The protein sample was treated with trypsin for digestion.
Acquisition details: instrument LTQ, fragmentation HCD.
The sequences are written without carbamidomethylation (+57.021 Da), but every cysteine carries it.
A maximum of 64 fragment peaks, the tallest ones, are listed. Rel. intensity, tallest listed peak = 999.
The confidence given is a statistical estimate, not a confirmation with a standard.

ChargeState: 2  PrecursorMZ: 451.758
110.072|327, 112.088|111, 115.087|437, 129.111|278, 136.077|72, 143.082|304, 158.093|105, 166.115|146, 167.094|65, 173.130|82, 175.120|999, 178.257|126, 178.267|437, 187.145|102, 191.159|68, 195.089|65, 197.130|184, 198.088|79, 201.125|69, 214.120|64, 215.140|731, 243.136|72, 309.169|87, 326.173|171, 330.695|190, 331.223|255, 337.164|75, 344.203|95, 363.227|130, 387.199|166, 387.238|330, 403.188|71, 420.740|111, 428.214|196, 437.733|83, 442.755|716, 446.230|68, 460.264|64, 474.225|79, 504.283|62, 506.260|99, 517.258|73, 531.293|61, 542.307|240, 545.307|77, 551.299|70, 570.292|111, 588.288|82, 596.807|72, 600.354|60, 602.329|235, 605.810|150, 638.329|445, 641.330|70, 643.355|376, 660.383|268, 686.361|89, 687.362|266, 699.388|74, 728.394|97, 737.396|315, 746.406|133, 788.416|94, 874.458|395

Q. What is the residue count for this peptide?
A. 7 residues long.

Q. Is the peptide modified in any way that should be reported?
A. Modifications to report: none.

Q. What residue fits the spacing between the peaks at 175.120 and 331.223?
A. The gap is 156.103, which matches arginine (R), residue mass 156.101.

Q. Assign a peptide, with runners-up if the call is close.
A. EITVERR [very strong, 98%]

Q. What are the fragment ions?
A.
- 175.120: y1
- 331.223: y2
- 460.264: y3
- 660.383: y5
- 330.695: y5 2+
- 387.238: y6 2+
- 243.136: b2
- 728.394: b6
- 158.093: y1-NH3
- 542.307: y4-NH3
- 643.355: y5-NH3
- 326.173: b3-H2O
- 215.140: a2
- 442.755: precursor-H2O 2+
- 112.088: R-NH3 immonium
Further peaks fit a co-eluting peptide: AAAAGHHVSVYNR (3+), giving b2 143.082, b3 214.120, y4 551.299, y5 638.329, y6 737.396, y7 874.458